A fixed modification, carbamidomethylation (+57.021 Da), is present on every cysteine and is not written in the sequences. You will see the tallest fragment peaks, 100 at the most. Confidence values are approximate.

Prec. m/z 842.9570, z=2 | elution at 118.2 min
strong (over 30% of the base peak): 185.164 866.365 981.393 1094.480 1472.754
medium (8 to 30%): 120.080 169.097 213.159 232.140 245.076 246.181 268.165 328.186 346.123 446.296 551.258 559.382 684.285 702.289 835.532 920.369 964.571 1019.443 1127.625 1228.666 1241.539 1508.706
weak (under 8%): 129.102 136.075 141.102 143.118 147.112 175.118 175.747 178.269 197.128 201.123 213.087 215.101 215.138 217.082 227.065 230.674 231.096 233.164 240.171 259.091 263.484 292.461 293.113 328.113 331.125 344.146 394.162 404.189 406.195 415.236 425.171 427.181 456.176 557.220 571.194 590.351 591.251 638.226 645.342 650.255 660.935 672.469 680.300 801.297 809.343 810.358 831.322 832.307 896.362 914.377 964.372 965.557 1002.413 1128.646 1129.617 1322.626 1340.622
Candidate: unidentified

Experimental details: The specimen is from Staphylococcus aureus. The enzyme used for digestion was trypsin. Instrument used: Orbitrap Fusion Lumos.